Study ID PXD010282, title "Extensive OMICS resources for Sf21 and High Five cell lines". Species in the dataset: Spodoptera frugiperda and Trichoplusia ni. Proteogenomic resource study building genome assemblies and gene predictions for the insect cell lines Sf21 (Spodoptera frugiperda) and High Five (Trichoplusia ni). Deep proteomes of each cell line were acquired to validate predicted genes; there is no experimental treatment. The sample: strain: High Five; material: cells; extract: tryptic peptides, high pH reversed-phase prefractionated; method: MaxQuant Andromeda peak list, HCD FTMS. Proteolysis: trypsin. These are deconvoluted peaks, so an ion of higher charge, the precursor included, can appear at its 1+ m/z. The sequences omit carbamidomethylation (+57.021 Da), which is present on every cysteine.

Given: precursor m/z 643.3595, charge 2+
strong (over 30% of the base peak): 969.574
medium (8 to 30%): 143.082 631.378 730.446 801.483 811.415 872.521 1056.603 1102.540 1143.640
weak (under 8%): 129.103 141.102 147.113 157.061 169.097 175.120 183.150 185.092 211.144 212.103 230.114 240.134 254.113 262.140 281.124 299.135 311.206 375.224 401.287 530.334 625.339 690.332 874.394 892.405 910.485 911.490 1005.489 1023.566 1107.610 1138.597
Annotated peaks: y1 +R (175.120); y3 +LL (401.287); y4 +E (530.334); y5 +T (631.378); y6 +V (730.446); y7 +A (801.483); y8 +A (872.521); y9 +P (969.574); y10 +S (1056.603); y11 +S (1143.640); b2 +AA (143.082); b3 +S (230.114); b3-H2O (212.103); b4-H2O (299.135); internal-PA-CO (141.102); internal-PA (169.097); internal-SP (185.092); internal-PAA (240.134)
Assignment: AASSPAAVTELLR - confident, 99%
Modified residues: none
Theoretical neutral mass: 1284.7038 Da
Precursor error: +0.5 ppm
Taxon: Trichoplusia ni
Measured neutral mass: 1284.704 Da